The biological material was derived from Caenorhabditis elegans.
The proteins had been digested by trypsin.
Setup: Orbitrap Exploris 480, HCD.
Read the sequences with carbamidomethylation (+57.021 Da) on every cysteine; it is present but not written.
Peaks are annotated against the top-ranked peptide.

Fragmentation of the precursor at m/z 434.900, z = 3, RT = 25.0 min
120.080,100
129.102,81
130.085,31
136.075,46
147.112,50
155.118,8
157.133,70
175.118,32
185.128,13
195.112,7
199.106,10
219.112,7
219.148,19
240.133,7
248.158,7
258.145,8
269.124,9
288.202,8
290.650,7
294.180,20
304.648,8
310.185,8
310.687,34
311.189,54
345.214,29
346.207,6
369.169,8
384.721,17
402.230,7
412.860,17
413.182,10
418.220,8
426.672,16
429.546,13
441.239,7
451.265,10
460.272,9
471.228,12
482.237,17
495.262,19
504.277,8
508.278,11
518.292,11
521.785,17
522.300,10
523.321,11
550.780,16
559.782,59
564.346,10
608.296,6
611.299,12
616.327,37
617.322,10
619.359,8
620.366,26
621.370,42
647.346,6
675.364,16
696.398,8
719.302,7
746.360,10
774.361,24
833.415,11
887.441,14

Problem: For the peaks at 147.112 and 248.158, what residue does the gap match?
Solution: They sit 101.046 apart, and that matches threonine (T) (residue mass 101.048).

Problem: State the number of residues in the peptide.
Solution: 11 residues long.

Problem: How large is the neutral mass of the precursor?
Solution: Taking the proton mass 1.00728 off the m/z and then multiplying by 3 gives 1301.678 Da.

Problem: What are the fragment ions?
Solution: 147.112 y1 +K; 248.158 y2 +T; 345.214 y3 +P; 508.278 y4 +Y; 833.415 y7 +PPM; 495.262 y8++ +R; 559.782 y9++ +E; 616.327 y10++ +L; 185.128 b2 +AL; 129.102 y1-H2O; 130.085 y1-NH3; 550.780 y9-H2O++; 647.346 b6-NH3; 471.228 b8-NH3++; 157.133 a2; 136.075 Imm-Y

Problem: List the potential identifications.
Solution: ALERPPMYPTK
Match probability: 0.99

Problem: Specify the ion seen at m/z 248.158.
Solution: m/z 248.158 is identified as y2, representing the last 2 residues (TK), charge 1+.

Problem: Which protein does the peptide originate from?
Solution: Eukaryotic translation initiation factor 5 (C37C3.2, Q22918), residues 45 to 55.